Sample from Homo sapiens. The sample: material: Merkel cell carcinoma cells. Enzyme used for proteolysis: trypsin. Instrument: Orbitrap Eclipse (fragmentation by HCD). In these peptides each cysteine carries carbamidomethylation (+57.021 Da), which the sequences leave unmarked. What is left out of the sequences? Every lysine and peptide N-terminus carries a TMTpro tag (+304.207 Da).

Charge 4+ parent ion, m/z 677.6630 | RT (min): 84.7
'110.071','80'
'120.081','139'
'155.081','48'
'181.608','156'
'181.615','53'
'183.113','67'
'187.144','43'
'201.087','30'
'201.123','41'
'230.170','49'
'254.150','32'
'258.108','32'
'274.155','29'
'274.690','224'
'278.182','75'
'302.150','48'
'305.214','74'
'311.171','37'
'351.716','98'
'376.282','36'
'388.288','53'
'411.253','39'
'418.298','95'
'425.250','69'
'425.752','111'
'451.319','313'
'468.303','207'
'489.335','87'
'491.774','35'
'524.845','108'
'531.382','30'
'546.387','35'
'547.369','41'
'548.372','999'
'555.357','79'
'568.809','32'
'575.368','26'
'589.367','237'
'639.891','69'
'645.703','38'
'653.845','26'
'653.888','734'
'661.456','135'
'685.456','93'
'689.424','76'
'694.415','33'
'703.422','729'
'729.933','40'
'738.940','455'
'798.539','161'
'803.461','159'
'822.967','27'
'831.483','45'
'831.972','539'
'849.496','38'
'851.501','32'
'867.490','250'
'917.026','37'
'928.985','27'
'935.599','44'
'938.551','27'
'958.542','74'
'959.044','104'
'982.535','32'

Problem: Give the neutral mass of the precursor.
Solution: 2706.623 Da; that is (m/z − 1.00728) times 4.

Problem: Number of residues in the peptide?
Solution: Residues: 20.

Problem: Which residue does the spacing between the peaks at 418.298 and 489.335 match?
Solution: The interval measures 71.037 and matches alanine (A), residue mass 71.037.

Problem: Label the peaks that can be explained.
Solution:
m/z 110.071: imm(H)
m/z 183.113: internal VT-H2O
m/z 201.087: internal AE
m/z 201.123: internal VT
m/z 258.108: internal AEG
m/z 274.690: y(2)(2+)
m/z 305.214: intact tag
m/z 418.298: b(1)
m/z 451.319: y(1)
m/z 468.303: b(6)(2+)
m/z 489.335: b(2)
m/z 524.845: b(7)(2+)
m/z 548.372: y(2)
m/z 589.367: b(8)(2+)
m/z 653.888: b(9)(2+)
m/z 661.456: y(3)
m/z 685.456: b(4)
m/z 694.415: b(10)-H2O(2+)
m/z 703.422: b(10)(2+)
m/z 729.933: b(11)-H2O(2+)
m/z 738.940: b(11)(2+)
m/z 798.539: b(5)
m/z 803.461: b(12)(2+)
m/z 822.967: b(13)-H2O(2+)
m/z 831.972: b(13)(2+)
m/z 867.490: b(14)(2+)
m/z 917.026: b(15)(2+)
m/z 935.599: b(6)
m/z 958.542: b(16)-H2O(2+)
m/z 959.044: b(16)-H2O(2+) 13C

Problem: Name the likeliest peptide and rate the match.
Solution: IAPVLHLEEVAEGAVTILPK
Est. probability: 99%

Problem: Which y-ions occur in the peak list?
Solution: y1, y2 and y3.

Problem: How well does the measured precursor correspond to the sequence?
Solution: m/z calculated: 677.6618. Resulting error: +1.8 ppm.